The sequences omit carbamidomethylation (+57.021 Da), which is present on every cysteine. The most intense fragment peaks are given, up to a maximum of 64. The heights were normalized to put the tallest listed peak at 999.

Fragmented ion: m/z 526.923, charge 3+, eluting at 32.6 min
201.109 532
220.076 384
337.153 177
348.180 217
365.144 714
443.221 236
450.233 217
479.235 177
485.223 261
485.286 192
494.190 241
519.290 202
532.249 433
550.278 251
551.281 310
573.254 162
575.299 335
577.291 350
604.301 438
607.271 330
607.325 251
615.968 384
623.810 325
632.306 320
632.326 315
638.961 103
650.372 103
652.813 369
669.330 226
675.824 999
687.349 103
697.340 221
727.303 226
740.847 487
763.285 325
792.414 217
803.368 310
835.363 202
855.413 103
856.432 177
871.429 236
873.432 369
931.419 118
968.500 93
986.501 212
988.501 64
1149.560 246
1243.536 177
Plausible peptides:
1. VESGGYIWHTTGSGK (confidence 0.99)
Modified residues: none
Elemental formula: C70H103N19O23
Calculated mass: 1577.7474 Da
Cleavages seen: 7 of 14
Protein: Type I restriction enzyme endonuclease subunit (Fjoh_4396, A5FBL4)
Protein positions: 304-318
Organism: Flavobacterium johnsoniae
Stretches of unproven order: V1-E2, T10-K15
Peak assignments: 675.82: y13^2+; 365.14: int. SGGY; 873.43: y8; 575.30: y10^2+; 632.31: y12^2+; 550.28: y6; 1149.56: y10; 669.33: y7-H2O; 986.50: y9; 687.35: y7; 855.41: y8-H2O; 968.50: y9-H2O

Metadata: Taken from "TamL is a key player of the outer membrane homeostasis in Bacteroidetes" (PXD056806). Taxonomy: Flavobacterium johnsoniae. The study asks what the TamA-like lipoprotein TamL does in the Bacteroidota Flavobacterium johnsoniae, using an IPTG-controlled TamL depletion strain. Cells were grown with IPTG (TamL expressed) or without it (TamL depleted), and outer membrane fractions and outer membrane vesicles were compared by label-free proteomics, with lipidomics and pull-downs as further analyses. Digest: trypsin. Instrument used: timsTOF Pro.